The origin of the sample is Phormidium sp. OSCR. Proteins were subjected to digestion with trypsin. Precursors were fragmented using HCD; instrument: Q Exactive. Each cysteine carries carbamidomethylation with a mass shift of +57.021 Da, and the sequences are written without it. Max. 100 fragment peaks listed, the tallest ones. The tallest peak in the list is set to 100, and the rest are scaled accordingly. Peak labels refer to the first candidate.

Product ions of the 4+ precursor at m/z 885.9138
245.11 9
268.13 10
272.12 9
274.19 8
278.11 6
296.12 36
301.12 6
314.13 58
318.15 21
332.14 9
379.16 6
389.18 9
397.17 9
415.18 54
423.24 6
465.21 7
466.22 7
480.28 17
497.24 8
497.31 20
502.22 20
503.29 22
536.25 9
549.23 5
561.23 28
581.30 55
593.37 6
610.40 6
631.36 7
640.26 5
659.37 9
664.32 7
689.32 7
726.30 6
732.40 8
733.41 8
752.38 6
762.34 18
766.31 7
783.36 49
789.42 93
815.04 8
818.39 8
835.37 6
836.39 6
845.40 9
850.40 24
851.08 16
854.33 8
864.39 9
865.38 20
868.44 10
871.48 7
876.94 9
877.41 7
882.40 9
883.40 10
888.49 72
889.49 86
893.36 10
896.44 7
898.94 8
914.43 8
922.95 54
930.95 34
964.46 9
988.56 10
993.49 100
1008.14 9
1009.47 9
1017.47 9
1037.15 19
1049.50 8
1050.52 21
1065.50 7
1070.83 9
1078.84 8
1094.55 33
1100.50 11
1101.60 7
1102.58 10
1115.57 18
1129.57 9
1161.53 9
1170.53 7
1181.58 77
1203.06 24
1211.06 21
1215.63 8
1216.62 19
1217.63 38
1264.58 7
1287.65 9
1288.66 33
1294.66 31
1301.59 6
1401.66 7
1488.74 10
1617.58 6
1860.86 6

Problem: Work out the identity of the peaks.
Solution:
  423.24 y3
  581.30 y5
  783.36 y7
  896.44 y8
  993.49 y9
  497.24 y9++
  1094.55 y10
  1181.58 y11
  1294.66 y12
  1488.74 y14
  818.39 y15++
  1860.86 y17
  930.95 y17++
  1211.06 y22++
  850.40 y23+++
  245.11 b2
  332.14 b3
  762.34 b7
  893.36 b8
  882.40 b24+++
  898.94 y17-CH4SO++
  314.13 b3-H2O
  415.18 b4-H2O
  502.22 b5-H2O
  389.18 PYQ internal
  561.23 PYQGD internal

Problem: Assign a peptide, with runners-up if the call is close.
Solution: {"[Acetyl]-TTSTSNQMVKPYQGDPQM[Oxidation]GHLSTPISDSAFTR": "98%"}

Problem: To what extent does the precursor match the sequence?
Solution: We calculate m/z 885.9147, so the error is -1.0 ppm.

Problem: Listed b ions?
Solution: b2, b3, b7, b8 and b24.

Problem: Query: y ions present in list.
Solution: y3, y5, y7, y8, y9, y10, y11, y12, y14, y15, y17, y22 and y23.

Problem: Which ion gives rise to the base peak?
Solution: m/z 993.49 is assigned as y9, that is, the last 9 residues (PISDSAFTR), charge 1+.